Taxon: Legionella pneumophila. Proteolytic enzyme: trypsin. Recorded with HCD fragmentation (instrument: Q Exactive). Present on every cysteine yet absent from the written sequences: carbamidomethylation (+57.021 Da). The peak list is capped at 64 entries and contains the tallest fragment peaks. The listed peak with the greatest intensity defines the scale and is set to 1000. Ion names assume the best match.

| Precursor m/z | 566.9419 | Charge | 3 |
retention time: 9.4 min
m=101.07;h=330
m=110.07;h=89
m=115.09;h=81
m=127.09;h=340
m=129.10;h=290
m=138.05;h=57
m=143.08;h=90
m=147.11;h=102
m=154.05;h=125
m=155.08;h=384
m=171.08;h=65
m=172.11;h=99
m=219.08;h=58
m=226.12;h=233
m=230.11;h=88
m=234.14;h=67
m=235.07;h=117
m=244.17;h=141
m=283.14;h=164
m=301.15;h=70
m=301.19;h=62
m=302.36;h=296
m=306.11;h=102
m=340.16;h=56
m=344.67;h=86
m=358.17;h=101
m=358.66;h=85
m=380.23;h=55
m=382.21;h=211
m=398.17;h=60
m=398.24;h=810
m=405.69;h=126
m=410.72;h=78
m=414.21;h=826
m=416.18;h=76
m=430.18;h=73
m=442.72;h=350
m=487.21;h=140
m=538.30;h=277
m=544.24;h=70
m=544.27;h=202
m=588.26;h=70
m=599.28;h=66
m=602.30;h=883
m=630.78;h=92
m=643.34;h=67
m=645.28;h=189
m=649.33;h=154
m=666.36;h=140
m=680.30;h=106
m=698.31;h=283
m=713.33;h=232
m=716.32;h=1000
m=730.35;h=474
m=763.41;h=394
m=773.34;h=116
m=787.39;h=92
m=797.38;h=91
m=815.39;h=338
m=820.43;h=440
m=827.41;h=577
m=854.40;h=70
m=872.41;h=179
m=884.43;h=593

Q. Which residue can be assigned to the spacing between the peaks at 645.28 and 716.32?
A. The peaks are 71.04 apart, matching alanine (A) with residue mass 71.04.

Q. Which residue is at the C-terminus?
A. K = lysine.

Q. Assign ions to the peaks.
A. {"y1": 147.11, "y2": 244.17, "y3": 301.19, "y4": 398.24, "y6": 602.30, "y7": 730.35, "y8": 827.41, "y8++": 414.21, "y9": 884.43, "y9++": 442.72, "b3": 301.15, "b4": 358.17, "b5": 487.21, "b6": 588.26, "b7": 645.28, "b8": 716.32, "b8++": 358.66, "b9": 815.39, "b10": 872.41, "y1-H2O": 129.10, "y4-H2O": 380.23, "y6-CH4SO": 538.30, "y7-CH4SO": 666.36, "y7-NH3": 713.33, "y8-CH4SO": 763.41, "y8-CH4SO++": 382.21, "y8-NH3++": 405.69, "y9-CH4SO": 820.43, "y9-CH4SO++": 410.72, "b3-H2O": 283.14, "b4-H2O": 340.16, "b4-NH3++": 171.08, "b8-H2O": 698.31, "b9-H2O": 797.38, "b10-H2O": 854.40, "a9": 787.39, "int. GP-CO": 127.09, "int. GP": 155.08, "int. PQ": 226.12, "int. TGA": 230.11, "int. PQGM[+15.9949]": 430.18, "Imm-Q": 101.07}

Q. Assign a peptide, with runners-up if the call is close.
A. GDKGETGAVGPQGM[+15.9949]PGPK
ID confidence: high